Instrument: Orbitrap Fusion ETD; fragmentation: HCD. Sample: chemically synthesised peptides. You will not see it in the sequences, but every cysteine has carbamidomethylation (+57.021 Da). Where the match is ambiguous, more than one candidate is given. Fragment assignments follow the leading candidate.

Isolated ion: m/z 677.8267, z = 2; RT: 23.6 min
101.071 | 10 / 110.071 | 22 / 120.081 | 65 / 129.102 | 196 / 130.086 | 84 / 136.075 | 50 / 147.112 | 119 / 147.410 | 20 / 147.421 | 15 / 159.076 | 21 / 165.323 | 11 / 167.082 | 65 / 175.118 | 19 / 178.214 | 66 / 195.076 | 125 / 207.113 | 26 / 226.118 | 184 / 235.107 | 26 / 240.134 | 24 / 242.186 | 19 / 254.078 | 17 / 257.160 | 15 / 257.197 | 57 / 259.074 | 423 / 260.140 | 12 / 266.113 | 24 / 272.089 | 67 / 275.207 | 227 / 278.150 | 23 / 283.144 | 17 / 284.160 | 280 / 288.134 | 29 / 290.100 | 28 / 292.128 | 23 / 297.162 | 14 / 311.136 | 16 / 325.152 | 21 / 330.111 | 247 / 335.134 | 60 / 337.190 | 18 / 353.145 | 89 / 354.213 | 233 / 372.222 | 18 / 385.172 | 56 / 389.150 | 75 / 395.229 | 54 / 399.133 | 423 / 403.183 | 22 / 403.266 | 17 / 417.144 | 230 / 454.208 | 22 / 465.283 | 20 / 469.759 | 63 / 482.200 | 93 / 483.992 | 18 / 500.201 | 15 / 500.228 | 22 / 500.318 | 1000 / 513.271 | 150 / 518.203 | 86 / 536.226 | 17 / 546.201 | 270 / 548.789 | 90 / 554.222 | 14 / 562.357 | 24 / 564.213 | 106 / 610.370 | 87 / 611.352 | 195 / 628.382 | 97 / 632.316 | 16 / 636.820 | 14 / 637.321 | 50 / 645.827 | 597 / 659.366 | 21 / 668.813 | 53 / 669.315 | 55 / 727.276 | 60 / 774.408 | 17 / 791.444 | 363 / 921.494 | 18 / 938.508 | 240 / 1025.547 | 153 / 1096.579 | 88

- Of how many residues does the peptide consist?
  It has 11 residues.

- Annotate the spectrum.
  147.112 is y1; 275.207 is y2; 403.266 is y3; 500.318 is y4; 628.382 is y5; 791.444 is y6; 938.508 is y7; 469.759 is y7 2+; 1025.547 is y8; 513.271 is y8 2+; 1096.579 is y9; 548.789 is y9 2+; 259.074 is b2; 330.111 is b3; 417.144 is b4; 564.213 is b5; 727.276 is b6; 129.102 is y1-H2O; 130.086 is y1-NH3; 257.197 is y2-H2O; 611.352 is y5-NH3; 774.408 is y6-NH3; 195.076 is b2-CH4SO; 266.113 is b3-CH4SO; 353.145 is b4-CH4SO; 399.133 is b4-H2O; 546.201 is b5-H2O; 389.150 is a4; 645.827 is prec-CH4SO 2+; 668.813 is prec-H2O 2+; 669.315 is prec-NH3 2+; 159.076 is int AS; 207.113 is int SF-CO; 226.118 is int QP; 235.107 is int SF; 257.160 is int QK; 283.144 is int FY-CO; 292.128 is int YQ; 311.136 is int FY; 354.213 is int PQK; 101.071 is imm Q; 120.081 is imm F; 136.075 is imm Y

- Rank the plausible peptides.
  (pyro)-QM(ox)ASFYQPQKK - 0.99